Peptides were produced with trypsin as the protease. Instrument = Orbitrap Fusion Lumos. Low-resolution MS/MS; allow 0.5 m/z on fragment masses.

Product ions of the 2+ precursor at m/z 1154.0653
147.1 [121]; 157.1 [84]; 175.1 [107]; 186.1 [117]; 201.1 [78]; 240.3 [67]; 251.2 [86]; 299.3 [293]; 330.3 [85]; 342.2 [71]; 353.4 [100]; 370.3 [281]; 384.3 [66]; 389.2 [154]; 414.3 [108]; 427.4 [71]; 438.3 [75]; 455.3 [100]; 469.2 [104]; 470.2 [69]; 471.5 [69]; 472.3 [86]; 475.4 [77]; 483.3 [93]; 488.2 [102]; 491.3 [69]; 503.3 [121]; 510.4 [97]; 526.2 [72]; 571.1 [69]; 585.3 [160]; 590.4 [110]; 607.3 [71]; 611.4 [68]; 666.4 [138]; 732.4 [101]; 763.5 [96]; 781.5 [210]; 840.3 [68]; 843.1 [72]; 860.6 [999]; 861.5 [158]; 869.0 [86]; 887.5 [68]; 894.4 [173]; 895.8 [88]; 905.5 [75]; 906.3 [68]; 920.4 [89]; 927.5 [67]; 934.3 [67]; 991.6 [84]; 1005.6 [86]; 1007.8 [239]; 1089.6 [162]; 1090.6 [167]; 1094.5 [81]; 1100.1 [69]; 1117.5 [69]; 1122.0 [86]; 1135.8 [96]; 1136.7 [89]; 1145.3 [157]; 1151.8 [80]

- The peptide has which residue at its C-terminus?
  K = lysine.

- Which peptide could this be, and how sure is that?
  LANALQNSGESQSFPPYNIEK [firm, 99%]

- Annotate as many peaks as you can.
  m/z 147.1: y1
m/z 157.1: a2
m/z 299.3: b3
m/z 342.2: a4
m/z 353.4: b4-NH3
m/z 370.3: b4
m/z 389.2: y3
m/z 455.3: a5
m/z 483.3: b5
m/z 503.3: y4
m/z 611.4: b6
m/z 666.4: y5
m/z 763.5: y6
m/z 860.6: y7
m/z 861.5: y7 isotope
m/z 1094.5: y9
m/z 1145.3: parent-H2O++